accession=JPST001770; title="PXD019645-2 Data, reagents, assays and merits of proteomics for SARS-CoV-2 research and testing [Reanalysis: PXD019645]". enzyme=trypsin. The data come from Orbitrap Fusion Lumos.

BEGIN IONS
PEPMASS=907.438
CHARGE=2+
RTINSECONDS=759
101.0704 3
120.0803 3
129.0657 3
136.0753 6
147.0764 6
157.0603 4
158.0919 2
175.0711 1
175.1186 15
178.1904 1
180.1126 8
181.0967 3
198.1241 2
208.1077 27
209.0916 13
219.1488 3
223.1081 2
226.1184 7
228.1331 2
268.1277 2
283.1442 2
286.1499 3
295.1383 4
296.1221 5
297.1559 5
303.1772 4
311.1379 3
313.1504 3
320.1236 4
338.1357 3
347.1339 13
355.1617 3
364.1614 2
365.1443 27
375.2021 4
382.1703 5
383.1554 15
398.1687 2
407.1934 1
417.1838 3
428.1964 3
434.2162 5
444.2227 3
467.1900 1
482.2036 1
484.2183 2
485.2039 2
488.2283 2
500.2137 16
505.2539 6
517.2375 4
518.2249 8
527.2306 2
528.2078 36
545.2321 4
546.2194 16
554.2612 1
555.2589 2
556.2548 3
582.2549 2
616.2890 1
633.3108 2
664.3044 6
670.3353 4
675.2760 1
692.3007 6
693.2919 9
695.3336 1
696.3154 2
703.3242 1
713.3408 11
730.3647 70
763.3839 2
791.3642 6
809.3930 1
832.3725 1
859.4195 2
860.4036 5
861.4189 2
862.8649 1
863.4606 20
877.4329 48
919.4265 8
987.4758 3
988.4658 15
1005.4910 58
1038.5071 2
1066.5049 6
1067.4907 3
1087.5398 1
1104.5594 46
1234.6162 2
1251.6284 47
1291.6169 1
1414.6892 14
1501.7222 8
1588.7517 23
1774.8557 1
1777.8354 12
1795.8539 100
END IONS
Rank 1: QPSSYFVQFPQAMQR [high, 99%]
Modifications: none
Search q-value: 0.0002
Neutral mass: 1812.861 Da
Residues whose order the peaks leave open: Q1-P2
Fragment assignments: 101.0704 [a1], 120.0803 [immonium F], 136.0753 [immonium Y], 147.0764 [int(SS-28)], 157.0603 [int(SS-18)], 158.0919 [y1-17], 175.0711 [int(SS)], 175.1186 [y1], 198.1241 [a2], 208.1077 [b2-18], 209.0916 [b2-17], 226.1184 [b2], 228.1331 [int(VQ)], 283.1442 [int(YF-28)], 286.1499 [y2-17], 295.1383 [b3-18], 296.1221 [b3-17], 297.1559 [int(PQA)], 303.1772 [y2], 311.1379 [int(YF)], 313.1504 [b3], 320.1236 [int(SSY-18)], 338.1357 [int(SSY)], 375.2021 [int(FVQ)], 382.1703 [b4-18], 383.1554 [b4-17], 398.1687 [int(SYF)], 428.1964 [int(PQAM)], 434.2162 [y3], 444.2227 [int(FPQA)], 485.2039 [int(SSYF)], 488.2283 [y4-17], 505.2539 [y4], 545.2321 [b5-18], 546.2194 [b5-17], 556.2548 [int(PQAMQ)], 582.2549 [int(PSSYF)], 616.2890 [y5-17], 633.3108 [y5], 692.3007 [b6-18], 693.2919 [b6-17], 713.3408 [y6-17], 730.3647 [y6], 791.3642 [b7-18], 860.4036 [y7-17], 877.4329 [y7], 919.4265 [b8-18], 988.4658 [y8-17], 1005.4910 [y8], 1066.5049 [b9-18], 1067.4907 [b9-17], 1087.5398 [y9-17], 1104.5594 [y9], 1251.6284 [y10], 1291.6169 [b11-18], 1414.6892 [y11], 1501.7222 [y12], 1588.7517 [y13]